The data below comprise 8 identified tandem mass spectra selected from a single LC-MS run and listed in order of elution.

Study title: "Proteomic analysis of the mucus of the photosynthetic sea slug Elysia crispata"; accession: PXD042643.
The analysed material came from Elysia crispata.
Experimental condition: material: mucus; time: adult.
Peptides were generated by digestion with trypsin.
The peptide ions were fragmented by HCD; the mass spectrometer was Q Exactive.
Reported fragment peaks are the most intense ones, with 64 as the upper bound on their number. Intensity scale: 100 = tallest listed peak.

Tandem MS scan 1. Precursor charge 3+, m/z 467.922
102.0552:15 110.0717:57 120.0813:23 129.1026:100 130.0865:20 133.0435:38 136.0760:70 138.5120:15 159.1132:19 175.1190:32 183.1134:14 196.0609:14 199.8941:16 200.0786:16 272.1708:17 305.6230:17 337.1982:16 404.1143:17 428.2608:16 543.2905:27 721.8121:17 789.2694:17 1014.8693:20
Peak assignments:
mz,ion
175.1190,y1
272.1708,y2
428.2608,y4
543.2905,y5
129.1026,b2^2+
136.0760,imm Y
Best match: KKPADYGVDVGPR [highly likely]
Protein match: Electron transfer flavoprotein subunit beta (RRG08_052648, A0AAE0ZXM1)
Species: Elysia crispata
Order not shown by the fragments: P3-V8, V10-G11

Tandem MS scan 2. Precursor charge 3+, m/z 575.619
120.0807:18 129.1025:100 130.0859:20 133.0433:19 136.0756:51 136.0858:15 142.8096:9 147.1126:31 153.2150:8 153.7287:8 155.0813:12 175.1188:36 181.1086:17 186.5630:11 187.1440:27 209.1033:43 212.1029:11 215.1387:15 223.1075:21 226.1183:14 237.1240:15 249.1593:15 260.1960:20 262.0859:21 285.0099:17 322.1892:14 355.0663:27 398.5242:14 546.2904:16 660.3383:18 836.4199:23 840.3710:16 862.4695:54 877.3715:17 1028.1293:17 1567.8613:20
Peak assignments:
mz,ion
147.1126,y1
260.1960,y2
546.2904,y5
209.1033,b2
322.1892,b3
226.1183,b4^2+
129.1025,y1-18
130.0859,y1-17
181.1086,a2
Best match: AHLEEENKDLGNDLK [highly likely]
Protein match: Myosin heavy chain (RRG08_049307, A0AAE1E8I6)
Species: Elysia crispata
Order not shown by the fragments: A1-H2, E5-L10, G11-D13

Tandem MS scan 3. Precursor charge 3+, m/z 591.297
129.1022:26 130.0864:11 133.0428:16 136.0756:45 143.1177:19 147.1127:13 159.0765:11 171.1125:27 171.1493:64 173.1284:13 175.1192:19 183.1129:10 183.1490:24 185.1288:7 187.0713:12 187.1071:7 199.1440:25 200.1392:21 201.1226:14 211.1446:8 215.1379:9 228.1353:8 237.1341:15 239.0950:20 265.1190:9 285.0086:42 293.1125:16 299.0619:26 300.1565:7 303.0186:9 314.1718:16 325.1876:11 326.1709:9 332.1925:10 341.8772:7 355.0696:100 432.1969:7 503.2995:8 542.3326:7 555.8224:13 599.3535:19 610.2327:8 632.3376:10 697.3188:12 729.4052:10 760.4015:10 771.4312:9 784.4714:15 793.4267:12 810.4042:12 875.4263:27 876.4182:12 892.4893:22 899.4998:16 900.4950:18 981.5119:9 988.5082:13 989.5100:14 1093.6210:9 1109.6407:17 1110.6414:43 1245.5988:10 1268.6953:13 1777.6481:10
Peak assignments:
mz,ion
175.1192,y1
503.2995,y4
632.3376,y5
760.4015,y6
875.4263,y7
988.5082,y8
1245.5988,y10
171.1125,b2
143.1177,a2
989.5100,y8 iso1
Best match: VANLEEQLDQEAKER [highly likely]
Protein match: Myosin heavy chain (RRG08_049307, A0AAE1E8I6)
Species: Elysia crispata
Order not shown by the fragments: V1-A2, N3-E5, E6-Q7, A12-E14

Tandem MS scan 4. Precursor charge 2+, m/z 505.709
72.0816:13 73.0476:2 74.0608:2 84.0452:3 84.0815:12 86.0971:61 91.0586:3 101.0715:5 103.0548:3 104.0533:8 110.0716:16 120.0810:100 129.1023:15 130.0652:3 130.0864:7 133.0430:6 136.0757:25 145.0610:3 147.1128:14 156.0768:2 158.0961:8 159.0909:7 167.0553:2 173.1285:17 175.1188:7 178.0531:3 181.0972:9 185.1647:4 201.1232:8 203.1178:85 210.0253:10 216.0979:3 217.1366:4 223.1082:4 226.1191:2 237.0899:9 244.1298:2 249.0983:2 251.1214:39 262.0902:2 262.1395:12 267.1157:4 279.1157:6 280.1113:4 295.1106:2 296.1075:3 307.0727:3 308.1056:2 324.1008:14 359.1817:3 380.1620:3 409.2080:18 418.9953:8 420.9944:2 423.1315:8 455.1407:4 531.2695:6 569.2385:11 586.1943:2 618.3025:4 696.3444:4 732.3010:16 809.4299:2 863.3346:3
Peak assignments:
mz,ion
147.1128,y1
262.1395,y2
409.2080,y3
569.2385,y4
732.3010,y5
863.3346,y6
279.1157,b2
129.1023,y1-18
130.0864,y1-17
244.1298,y2-18
251.1214,a2
423.1315,internal-C[Carbamidomethyl]FD
455.1407,internal-MYC[Carbamidomethyl]
586.1943,internal-YC[Carbamidomethyl]FD
84.0815,imm K-17
104.0533,imm M
120.0810,imm F
133.0430,imm C(cam)
136.0757,imm Y
Best match: FMYC[Carbamidomethyl]FDK [almost certain]
Protein match: VWFD domain-containing protein (RRG08_056551, A0AAE1CXK0)
Species: Elysia crispata
Order not shown by the fragments: none

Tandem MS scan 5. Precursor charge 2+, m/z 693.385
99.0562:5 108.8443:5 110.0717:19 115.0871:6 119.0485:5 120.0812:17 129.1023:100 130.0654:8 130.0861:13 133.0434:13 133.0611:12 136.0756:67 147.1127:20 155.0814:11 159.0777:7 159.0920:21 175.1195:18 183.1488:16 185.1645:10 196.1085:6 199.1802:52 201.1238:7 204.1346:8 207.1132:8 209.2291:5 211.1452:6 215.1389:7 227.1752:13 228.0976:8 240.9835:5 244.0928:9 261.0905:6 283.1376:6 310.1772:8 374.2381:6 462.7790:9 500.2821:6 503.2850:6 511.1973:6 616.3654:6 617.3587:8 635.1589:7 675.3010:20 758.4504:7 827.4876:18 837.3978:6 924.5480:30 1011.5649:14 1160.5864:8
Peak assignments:
mz,ion
147.1127,y1
204.1346,y2
374.2381,y4
503.2850,y5
616.3654,y6
758.4504,y8
227.1752,b2
129.1023,y1-18
130.0861,y1-17
199.1802,a2
Best match: LIGGSEAAAIEAVGK [almost certain]
Protein match: Band 7 domain-containing protein (RRG08_007724, A0AAE0YJH9)
Species: Elysia crispata
Order not shown by the fragments: G3-A7, A12-V13

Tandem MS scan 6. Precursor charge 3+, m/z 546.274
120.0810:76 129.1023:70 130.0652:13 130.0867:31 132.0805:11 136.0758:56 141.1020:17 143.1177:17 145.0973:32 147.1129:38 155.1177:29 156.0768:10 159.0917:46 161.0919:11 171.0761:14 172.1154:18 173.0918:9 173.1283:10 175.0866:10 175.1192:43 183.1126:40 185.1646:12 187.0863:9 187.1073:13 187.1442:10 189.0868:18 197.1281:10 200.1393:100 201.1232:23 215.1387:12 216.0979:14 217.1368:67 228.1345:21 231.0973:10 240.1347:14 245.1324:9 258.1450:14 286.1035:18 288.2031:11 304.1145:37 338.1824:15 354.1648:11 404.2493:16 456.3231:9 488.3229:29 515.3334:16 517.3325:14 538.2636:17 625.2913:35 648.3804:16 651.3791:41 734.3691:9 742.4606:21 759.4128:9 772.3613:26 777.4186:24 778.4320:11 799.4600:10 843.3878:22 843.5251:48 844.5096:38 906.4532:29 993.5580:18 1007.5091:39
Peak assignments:
mz,ion
147.1129,y1
404.2493,y3
517.3325,y4
648.3804,y5
777.4186,y6
906.4532,y7
1007.5091,y8
228.1345,b2
129.1023,y1-18
130.0867,y1-17
258.1450,y2-18
759.4128,y6-18
200.1393,a2
286.1035,internal-TSD-18
304.1145,internal-TSD
Best match: NLTSDVTEEMLKEK [almost certain]
Protein match: RRM domain-containing protein (RRG08_046614, A0AAE1E2F1)
Species: Elysia crispata
Order not shown by the fragments: N1-L2, T3-V6, K12-E13

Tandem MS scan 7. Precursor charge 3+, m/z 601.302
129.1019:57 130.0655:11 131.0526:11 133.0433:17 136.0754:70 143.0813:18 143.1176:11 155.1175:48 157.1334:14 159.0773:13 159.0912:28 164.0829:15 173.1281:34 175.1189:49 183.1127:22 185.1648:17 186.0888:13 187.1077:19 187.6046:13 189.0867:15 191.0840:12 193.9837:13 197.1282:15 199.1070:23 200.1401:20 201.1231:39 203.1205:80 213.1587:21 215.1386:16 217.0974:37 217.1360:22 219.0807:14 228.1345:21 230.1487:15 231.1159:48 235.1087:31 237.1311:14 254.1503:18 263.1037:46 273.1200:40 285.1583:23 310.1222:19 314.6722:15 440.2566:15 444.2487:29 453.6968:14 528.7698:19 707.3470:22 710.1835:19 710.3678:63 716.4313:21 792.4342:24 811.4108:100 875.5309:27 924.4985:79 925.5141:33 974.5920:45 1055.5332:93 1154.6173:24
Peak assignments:
mz,ion
175.1189,y1
710.3678,y7
811.4108,y8
924.4985,y9
1055.5332,y10
1154.6173,y11
263.1037,b2
235.1087,a2
273.1200,internal-TGN
Best match: FDTGNLVMITGGHNLGR [highly likely]
Protein match: 40S ribosomal protein S4 (RRG08_009735, A0AAE0Y4V5)
Species: Elysia crispata
Order not shown by the fragments: F1-D2, T3-L6, G11-G16

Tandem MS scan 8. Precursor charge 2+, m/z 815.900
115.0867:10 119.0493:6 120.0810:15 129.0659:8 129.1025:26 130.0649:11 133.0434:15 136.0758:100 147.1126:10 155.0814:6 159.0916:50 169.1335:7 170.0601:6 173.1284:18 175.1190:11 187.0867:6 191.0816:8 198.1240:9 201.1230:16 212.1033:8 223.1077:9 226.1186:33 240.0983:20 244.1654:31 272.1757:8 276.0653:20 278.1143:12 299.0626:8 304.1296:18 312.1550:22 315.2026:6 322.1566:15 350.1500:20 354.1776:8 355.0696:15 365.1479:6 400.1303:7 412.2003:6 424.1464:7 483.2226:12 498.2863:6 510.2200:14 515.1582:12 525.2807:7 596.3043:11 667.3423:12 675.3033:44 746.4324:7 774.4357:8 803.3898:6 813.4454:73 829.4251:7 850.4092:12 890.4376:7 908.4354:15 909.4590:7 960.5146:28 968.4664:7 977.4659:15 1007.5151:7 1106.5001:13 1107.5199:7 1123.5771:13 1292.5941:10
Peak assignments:
mz,ion
147.1126,y1
813.4454,y8
960.5146,y9
1123.5771,y10
129.1025,y1-18
201.1230,y2-17
304.1296,b3-18
226.1186,internal-PGA
354.1776,internal-PGAQ
483.2226,internal-PGAQE
596.3043,internal-PGAQEL
120.0810,imm F
136.0758,imm Y
159.0916,imm W
Best match: GTYWYFPGAQELAK [highly likely]
Protein match: Dyp-type peroxidase C-terminal domain-containing protein (RRG08_012512, A0AAE1E1Y4)
Species: Elysia crispata
Order not shown by the fragments: G1-W4, P7-A13